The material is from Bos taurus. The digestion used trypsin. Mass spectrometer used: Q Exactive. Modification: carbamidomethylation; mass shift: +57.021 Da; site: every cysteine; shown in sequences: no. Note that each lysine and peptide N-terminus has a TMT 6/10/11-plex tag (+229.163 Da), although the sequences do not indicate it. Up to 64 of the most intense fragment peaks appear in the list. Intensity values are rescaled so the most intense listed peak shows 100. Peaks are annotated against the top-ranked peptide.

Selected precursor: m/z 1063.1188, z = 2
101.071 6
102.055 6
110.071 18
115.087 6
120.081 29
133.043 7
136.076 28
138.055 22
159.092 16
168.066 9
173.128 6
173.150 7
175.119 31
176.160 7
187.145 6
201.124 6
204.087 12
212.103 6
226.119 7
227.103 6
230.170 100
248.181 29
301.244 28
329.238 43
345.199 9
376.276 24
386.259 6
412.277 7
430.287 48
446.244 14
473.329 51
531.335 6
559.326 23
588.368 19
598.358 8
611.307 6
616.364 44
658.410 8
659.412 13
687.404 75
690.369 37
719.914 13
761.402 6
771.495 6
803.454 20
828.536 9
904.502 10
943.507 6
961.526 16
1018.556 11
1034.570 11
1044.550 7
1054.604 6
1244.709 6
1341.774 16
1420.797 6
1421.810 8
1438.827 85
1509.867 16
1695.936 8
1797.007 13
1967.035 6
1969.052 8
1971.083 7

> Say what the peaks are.
intact tag = 230.170; y13 = 1438.827; b4 = 687.404; b2 = 430.287; b3 = 616.364; b1 = 329.238; y1 = 175.119; a1 = 301.244; a3 = 588.368; y12 = 1341.774; y14 = 1509.867; Imm-W = 159.092; a4 = 659.412; y16 = 1797.007; y13++ = 719.914; y7 = 828.536; y15 = 1695.936; y13-NH3 = 1421.810; b3-H2O = 598.358; b2-H2O = 412.277; int. SI = 201.124; int. PPSSIE = 611.307; int. SI-CO = 173.128; y11 = 1244.709; p-NH3++ = 1054.604; Imm-E = 102.055

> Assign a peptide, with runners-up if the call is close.
1. VTWAPPSSIELTNLLVR	99%

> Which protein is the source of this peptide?
Fibronectin (FN1, P07589), residues 1377 to 1393.